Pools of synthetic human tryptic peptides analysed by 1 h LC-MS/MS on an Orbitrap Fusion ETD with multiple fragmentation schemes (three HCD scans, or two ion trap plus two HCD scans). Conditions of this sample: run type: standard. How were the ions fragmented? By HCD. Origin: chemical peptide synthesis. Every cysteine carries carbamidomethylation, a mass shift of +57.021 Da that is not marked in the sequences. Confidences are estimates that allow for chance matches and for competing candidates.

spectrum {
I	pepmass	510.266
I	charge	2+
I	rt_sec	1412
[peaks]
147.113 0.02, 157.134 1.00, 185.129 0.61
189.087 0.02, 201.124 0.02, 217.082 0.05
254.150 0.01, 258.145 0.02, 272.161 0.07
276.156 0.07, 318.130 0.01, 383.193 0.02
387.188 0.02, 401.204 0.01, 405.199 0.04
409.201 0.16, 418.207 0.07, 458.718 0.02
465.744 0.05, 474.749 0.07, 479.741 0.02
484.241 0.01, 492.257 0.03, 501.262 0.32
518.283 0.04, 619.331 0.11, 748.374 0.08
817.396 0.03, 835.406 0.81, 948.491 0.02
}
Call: ALSETLEEK - 0.99
Modifications: none; Molecular formula: C43H74N10O18; Calculated monoisotopic mass: 1018.5183 Da; Bonds covered: 8 of 8; Measured neutral mass: 1018.517 Da; Residues whose order the peaks leave open: none
Annotated peaks:
147.113 y(1)
157.134 a(2)
185.129 b(2)
189.087 int(SE-CO)
201.124 int(LS)
217.082 int(SE)
254.150 b(3)-H2O
258.145 y(2)-H2O
272.161 b(3)
276.156 y(2)
318.130 int(SET)
383.193 b(4)-H2O
387.188 y(3)-H2O
401.204 b(4)
405.199 y(3)
409.201 y(7)-H2O²⁺
418.207 y(7)²⁺
465.744 y(8)-H2O²⁺
474.749 y(8)²⁺
484.241 b(5)-H2O
501.262 precursor-H2O²⁺
518.283 y(4)
619.331 y(5)
748.374 y(6)
817.396 y(7)-H2O
835.406 y(7)
948.491 y(8)